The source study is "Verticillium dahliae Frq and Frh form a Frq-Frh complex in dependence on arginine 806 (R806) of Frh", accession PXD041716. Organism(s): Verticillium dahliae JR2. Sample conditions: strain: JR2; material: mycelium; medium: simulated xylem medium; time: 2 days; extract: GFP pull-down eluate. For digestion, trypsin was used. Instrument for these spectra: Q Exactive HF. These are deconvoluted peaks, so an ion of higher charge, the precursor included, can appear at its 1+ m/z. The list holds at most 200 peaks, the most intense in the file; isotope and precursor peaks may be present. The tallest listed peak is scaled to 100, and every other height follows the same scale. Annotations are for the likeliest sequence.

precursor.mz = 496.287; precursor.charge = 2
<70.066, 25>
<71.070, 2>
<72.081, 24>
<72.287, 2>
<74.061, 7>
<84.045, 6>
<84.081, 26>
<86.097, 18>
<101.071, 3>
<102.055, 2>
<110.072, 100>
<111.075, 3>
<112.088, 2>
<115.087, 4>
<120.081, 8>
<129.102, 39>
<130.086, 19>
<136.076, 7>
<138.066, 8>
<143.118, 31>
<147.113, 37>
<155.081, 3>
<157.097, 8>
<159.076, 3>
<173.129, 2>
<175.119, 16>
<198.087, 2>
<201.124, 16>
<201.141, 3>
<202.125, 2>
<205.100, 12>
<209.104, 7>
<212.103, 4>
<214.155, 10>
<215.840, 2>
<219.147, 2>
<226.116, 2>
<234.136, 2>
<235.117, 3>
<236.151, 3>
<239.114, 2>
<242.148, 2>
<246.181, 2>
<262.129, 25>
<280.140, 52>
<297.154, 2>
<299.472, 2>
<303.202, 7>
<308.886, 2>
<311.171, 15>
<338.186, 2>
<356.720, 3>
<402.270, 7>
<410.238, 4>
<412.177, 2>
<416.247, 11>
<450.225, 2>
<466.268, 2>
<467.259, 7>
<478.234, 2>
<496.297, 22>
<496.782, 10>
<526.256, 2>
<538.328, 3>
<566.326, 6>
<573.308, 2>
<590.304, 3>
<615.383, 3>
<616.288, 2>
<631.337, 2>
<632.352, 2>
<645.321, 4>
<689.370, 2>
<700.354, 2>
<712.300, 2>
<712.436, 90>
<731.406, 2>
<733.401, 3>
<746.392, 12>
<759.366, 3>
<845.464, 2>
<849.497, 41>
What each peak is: 110.072 -> imm. H | 712.436 -> y_7 | 280.140 -> b_3 | 849.497 -> y_8 | 129.102 -> y_1-H2O | 147.113 -> y_1 | 84.081 -> imm. K-NH3 | 262.129 -> b_3-H2O | 70.066 -> imm. P | 72.081 -> imm. V | 130.086 -> y_1-NH3 | 311.171 -> int(PNV) | 746.392 -> b_8 | 157.097 -> int(VG) | 303.202 -> y_3 | 209.104 -> int(AH) | 402.270 -> y_4 | 467.259 -> int(PNVVG) | 566.326 -> int(PNVVGV) | 410.238 -> int(PNVV) | 212.103 -> int(PN) | 115.087 -> a_2 | 356.720 -> y_7++ | 235.117 -> int(HP) | 590.304 -> b_6 | 111.075 -> imm. H isotope | 615.383 -> y_6 | 246.181 -> y_2 | 845.464 -> b_9 | 689.370 -> b_7 | 71.070 -> imm. P isotope
Best candidate: AAHPNVVGVK, confident, 99%
Mods: none
Calculated monoisotopic mass: 990.5611 Da
Explained intensity: 69%
Order not shown by the fragments: N5-V6